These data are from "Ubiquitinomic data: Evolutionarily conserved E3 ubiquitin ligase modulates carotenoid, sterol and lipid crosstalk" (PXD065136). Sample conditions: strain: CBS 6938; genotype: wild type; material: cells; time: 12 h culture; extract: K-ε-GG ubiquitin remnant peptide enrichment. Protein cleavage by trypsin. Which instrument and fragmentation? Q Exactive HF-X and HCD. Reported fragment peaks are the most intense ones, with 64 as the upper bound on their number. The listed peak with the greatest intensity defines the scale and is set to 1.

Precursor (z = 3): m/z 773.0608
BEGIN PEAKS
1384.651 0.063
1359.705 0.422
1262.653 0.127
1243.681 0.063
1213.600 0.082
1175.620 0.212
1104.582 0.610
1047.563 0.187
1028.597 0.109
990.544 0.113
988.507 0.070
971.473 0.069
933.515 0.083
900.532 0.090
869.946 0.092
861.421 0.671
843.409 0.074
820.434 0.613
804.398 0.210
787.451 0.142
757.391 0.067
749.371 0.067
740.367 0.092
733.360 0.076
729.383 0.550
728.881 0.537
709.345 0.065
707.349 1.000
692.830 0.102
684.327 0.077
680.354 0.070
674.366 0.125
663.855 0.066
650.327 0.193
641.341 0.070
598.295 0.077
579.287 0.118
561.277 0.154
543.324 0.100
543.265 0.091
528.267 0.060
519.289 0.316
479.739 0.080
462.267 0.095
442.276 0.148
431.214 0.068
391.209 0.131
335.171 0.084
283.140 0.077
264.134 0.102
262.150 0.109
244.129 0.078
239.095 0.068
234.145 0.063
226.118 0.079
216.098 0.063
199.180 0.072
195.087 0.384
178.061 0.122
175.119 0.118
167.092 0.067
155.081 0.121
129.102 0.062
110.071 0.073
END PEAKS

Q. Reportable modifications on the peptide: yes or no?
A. The answer is no.

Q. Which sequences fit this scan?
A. GHPVSTPGAGPPSAGGGLLGMGSISR
Conf.: 0.99
Other contenders: none found

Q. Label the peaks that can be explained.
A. [(707.349, "y7"), (861.421, "b10"), (820.434, "y8"), (1104.582, "y12"), (729.383, "y16++ M+1"), (728.881, "y16++"), (1359.705, "y15"), (195.087, "b2"), (519.289, "y5"), (1175.620, "y13"), (804.398, "b9"), (650.327, "y6"), (1047.563, "y11"), (561.277, "b6-H2O"), (391.209, "b4"), (1262.653, "y14"), (155.081, "internal PG"), (579.287, "b6"), (175.119, "y1"), (990.544, "y10"), (262.150, "y2"), (692.830, "b17++"), (462.267, "y4"), (740.367, "b18-H2O++"), (869.946, "y20++"), (933.515, "y9"), (1213.600, "b14"), (479.739, "b11++"), (226.118, "internal PGA"), (598.295, "b14-H2O++"), (283.140, "internal PGAG"), (733.360, "b8"), (843.409, "b10-H2O"), (110.071, "imm H"), (680.354, "y15++"), (431.214, "b10++"), (167.092, "a2"), (757.391, "y17++"), (749.371, "b18++"), (216.098, "internal SAG"), (1384.651, "b17"), (528.267, "b12++")]